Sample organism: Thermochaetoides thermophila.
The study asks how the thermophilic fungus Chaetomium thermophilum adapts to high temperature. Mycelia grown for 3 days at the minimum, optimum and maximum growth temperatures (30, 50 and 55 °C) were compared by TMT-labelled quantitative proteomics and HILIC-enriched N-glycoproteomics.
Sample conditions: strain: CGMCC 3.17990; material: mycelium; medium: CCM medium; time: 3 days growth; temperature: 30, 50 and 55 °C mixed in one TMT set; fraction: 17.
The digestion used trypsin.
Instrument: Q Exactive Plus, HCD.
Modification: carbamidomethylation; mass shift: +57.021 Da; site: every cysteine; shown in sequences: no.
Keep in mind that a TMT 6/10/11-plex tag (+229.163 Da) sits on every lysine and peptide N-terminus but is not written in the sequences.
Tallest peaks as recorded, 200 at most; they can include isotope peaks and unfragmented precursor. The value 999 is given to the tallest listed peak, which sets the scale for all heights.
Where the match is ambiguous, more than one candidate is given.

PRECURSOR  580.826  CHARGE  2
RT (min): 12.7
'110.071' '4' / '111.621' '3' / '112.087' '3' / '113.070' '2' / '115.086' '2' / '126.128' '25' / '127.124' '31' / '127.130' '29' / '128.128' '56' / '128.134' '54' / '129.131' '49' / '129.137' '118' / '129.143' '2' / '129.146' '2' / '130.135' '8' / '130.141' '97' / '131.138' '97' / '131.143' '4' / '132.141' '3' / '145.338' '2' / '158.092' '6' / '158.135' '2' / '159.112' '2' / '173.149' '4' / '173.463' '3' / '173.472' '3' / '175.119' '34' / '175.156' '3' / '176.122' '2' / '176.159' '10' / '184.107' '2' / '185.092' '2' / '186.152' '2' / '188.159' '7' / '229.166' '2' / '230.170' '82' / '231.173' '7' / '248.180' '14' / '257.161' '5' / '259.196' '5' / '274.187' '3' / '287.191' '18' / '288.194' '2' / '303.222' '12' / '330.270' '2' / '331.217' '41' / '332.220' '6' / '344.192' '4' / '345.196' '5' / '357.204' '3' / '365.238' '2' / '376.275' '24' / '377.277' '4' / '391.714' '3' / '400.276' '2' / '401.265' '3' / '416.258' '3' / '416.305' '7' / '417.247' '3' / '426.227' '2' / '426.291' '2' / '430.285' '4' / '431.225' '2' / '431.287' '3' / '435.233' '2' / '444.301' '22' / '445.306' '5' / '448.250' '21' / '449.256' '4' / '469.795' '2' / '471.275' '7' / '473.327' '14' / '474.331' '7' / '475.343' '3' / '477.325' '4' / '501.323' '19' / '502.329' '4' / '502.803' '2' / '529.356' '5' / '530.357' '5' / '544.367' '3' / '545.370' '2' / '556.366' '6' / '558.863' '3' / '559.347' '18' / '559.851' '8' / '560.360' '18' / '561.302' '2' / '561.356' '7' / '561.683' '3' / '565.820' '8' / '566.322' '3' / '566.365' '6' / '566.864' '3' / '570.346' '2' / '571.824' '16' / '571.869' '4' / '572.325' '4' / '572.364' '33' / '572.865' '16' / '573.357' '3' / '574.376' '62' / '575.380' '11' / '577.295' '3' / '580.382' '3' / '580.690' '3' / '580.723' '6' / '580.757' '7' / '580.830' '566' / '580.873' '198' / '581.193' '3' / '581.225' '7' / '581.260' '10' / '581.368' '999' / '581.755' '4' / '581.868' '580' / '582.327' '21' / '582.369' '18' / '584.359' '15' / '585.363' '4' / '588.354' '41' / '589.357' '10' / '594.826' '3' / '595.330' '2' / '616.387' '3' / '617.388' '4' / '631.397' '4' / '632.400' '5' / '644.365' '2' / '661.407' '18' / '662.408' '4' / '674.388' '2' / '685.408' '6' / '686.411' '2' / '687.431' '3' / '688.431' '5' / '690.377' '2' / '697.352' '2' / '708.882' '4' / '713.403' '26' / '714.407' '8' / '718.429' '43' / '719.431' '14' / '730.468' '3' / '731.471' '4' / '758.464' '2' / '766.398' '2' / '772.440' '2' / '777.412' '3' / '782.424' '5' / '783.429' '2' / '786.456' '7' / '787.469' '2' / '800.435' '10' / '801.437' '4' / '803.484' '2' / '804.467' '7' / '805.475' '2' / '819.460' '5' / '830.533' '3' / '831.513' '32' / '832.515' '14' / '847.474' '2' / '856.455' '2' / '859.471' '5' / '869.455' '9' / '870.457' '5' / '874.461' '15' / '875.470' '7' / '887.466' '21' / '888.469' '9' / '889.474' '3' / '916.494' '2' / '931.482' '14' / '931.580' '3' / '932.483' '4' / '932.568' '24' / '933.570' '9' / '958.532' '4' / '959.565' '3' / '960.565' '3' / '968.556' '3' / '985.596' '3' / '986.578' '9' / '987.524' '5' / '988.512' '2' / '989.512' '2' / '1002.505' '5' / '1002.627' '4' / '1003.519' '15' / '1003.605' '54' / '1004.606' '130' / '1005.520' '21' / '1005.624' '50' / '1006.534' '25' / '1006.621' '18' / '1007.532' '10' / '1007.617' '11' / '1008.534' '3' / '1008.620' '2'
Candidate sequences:
#1 GPSLESSVR [99%]
Modifications: only the fixed ones; Molecular formula: C46[13C]4H86N13[15N]O17; Calculated mass: 1159.6400 Da; Matched intensity: 34%; Cleavages seen: 8 of 8; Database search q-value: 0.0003; Measured neutral mass: 1159.637 Da; Order not shown by the fragments: none
Peak annotations: 112.087 (imm(R-NH3)) | 126.128 (reporter) | 127.124 (reporter) | 127.130 (reporter) | 128.128 (reporter) | 128.134 (reporter) | 129.131 (reporter) | 129.137 (reporter) | 129.143 (reporter) | 129.146 (reporter) | 130.135 (reporter) | 130.141 (reporter) | 131.138 (reporter) | 131.143 (reporter) | 132.141 (reporter 13C) | 158.092 (y1-NH3+) | 175.119 (y1+) | 176.122 (y1+ 13C) | 230.170 (cleaved tag) | 231.173 (cleaved tag 13C) | 257.161 (y2-NH3+) | 259.196 (a1+) | 274.187 (y2+) | 287.191 (b1+) | 288.194 (b1+ 13C) | 344.192 (y3-NH3+) | 431.225 (y4-NH3+) | 448.250 (y4+) | 449.256 (y4+ 13C) | 471.275 (b3+) | 556.366 (a4+) | 571.824 (precursor-H2O++) | 572.325 (precursor-H2O++ 13C) | 577.295 (y5+) | 580.830 (precursor++) | 584.359 (b4+) | 585.363 (b4+ 13C) | 685.408 (a5+) | 686.411 (a5+ 13C) | 690.377 (y6+) | 713.403 (b5+) | 714.407 (b5+ 13C) | 772.440 (a6+) | 777.412 (y7+) | 782.424 (b6-H2O+) | 783.429 (b6-H2O+ 13C) | 800.435 (b6+) | 801.437 (b6+ 13C) | 856.455 (y8-H2O+) | 859.471 (a7+) | 869.455 (b7-H2O+) | 870.457 (b7-H2O+ 13C) | 874.461 (y8+) | 875.470 (y8+ 13C) | 887.466 (b7+) | 888.469 (b7+ 13C) | 889.474 (b7+ 13C2)